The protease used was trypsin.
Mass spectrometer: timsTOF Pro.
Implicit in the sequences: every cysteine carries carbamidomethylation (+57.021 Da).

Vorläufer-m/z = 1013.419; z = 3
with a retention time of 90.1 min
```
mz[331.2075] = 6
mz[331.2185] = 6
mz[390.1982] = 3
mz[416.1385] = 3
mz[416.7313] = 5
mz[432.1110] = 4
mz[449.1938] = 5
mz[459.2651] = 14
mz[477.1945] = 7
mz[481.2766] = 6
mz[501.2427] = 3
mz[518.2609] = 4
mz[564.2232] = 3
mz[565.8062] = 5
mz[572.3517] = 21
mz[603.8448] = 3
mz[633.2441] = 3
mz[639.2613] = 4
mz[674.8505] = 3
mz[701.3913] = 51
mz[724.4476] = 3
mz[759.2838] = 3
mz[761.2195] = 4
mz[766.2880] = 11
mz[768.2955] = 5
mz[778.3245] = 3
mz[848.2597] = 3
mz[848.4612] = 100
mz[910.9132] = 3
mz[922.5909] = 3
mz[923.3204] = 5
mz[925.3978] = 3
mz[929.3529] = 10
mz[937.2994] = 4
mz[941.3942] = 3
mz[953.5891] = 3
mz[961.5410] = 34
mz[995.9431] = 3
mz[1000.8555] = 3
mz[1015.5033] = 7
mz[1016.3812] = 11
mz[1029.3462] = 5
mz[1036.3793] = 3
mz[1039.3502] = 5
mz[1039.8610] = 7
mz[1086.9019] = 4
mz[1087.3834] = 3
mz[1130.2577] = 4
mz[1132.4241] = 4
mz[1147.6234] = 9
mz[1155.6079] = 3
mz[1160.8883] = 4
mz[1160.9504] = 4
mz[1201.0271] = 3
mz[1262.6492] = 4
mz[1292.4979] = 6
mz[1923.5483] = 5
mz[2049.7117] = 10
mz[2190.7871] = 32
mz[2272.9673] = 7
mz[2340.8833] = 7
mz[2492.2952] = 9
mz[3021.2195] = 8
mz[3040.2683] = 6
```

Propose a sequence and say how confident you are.
AEFESSDYSDDDDDANDWLFELQGVR (99%)

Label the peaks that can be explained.
y3+ = 331.2075, y4+ = 459.2651, y5+ = 572.3517, y6+ = 701.3913, y7+ = 848.4612, y8+ = 961.5410, y8++ = 481.2766, y9+ = 1147.6234, y10+ = 1262.6492, y19+ = 2272.9673, b4+ = 477.1945, b5+ = 564.2232, b7+ = 766.2880, b8+ = 929.3529, b9+ = 1016.3812, b19+ = 2190.7871, y9-NH3++ = 565.8062, b6-H2O+ = 633.2441, int. LFE = 390.1982, int. DDAN = 416.1385, int. FELQ = 518.2609

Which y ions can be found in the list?
y3, y4, y5, y6, y7, y8, y9, y10 and y19.

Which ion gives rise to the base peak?
m/z 848.4612 = y7+; the last 7 residues (FELQGVR), charge 1+.

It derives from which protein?
trypsin (A0A8C2J0K8, Cyprinus carpio), residues 62 to 87; it is shared, with other genes numbering 3.

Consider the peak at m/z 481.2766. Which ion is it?
The ion y8++ accounts for m/z 481.2766: the last 8 residues (LFELQGVR), charge 2+.